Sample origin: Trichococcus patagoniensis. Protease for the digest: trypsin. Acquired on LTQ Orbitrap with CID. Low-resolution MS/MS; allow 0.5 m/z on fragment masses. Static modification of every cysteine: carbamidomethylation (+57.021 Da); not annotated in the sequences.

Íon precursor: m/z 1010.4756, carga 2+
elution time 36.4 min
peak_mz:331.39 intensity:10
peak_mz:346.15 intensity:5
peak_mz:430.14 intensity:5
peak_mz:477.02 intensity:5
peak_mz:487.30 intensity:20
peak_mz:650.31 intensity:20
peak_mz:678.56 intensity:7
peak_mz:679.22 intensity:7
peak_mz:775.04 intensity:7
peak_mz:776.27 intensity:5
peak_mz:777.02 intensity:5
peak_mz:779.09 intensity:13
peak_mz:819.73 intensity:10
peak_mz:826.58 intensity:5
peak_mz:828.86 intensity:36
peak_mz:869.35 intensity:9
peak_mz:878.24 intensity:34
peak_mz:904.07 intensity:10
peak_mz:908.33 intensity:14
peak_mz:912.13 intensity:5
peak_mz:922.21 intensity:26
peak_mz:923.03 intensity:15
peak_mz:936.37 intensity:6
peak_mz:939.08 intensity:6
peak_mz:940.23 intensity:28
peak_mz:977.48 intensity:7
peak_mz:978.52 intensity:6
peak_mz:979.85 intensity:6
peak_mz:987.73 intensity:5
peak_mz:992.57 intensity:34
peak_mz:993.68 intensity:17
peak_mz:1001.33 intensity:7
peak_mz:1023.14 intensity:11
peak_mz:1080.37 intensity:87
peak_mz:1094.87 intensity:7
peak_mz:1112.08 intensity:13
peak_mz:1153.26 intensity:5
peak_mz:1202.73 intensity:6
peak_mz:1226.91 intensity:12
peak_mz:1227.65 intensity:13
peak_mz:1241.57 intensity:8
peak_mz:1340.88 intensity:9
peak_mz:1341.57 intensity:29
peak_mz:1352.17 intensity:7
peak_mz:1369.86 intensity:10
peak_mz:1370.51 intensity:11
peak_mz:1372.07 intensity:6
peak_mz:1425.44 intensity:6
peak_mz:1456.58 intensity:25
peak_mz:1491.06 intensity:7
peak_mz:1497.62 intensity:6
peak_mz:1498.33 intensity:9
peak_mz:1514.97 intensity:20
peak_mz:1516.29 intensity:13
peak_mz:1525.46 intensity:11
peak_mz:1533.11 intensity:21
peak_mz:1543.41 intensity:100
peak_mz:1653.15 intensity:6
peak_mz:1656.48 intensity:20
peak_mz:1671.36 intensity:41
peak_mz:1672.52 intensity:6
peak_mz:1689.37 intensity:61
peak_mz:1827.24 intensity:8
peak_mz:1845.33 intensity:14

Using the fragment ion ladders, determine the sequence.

The precursor at m/z 1010.4756 with charge 2+ has a neutral mass of 2018.937 Da.

Starting from water plus a proton (19.018), the y series reads from the C-terminus:
y(n) 430.14: +411.12 = a stretch of undetermined residues
y(n) 487.30: +57.16 = G
y(n) 650.31: +163.01 = Y
y(n) 779.09: +128.78 = E
y(n) 908.33: +129.24 = E
y(n) 1023.14: +114.81 = D
y(n) 1080.37: +57.23 = G
y(n) 1227.65: +147.28 = F
y(n) 1341.57: +113.92 = N
y(n) 1456.58: +115.01 = D
y(n) 1543.41: +86.83 = S
y(n) 1656.48: +113.07 = L/I
MH+ - last y ion: 363.46 = a stretch of undetermined residues

b ions: N-terminus first, starting mass one proton (1.007):
b(n) 477.02: +476.01 = a stretch of undetermined residues
b(n) 679.22: +202.20 = a gap, perhaps A + M, or D + S, or T + T
b(n) 940.23: +261.01 = a gap, perhaps C(+57.02) + T, or F + N, or M(+15.99) + N
b(n) 1241.57: +301.34 = a gap, perhaps D + W
b(n) 1370.51: +128.94 = E
b(n) 1689.37: +318.86 = a gap, perhaps R + Y
Step from the final b ion to the whole peptide (MH+ - H2O): 312.56 = maybe R + R

Joining the ladders at b 1689.37 and y 430.14: 98.56 = V

Result: <363.46>LSDNFGDEEYGV<312.56>, incomplete where a mass is shown. Mass does not tell L from I, so L stands for either.

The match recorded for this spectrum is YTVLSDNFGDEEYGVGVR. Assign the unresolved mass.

YTV weighs 363.179, for the gap of 363.46.
GVR weighs 312.191, for the gap of 312.56.
The peptide's calculated mass is 2018.922 Da.

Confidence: confident, 99%
Fragment matches: y14 1543.41 | y10 1080.37 | b15 1689.37 | y15++ 828.86 | y16++ 878.24 | y12 1341.57 | b8 940.23 | b8-H2O 922.21 | y13 1456.58 | y6 650.31 | y5 487.30 | y15 1656.48 | b8-H2O 13C 923.03 | y8 908.33 | y11 1227.65 | b13-NH3 1516.29 | y7 779.09 | b12 1370.51 | y9 1023.14 | y14-H2O 1525.46 | y15-H2O++ 819.73 | y16-H2O++ 869.35 | b11 1241.57 | b7-H2O 775.04 | p-H2O++ 1001.33 | b6 679.22 | a8 912.13 | b4 477.02 | b3-H2O 346.15 | y4 430.14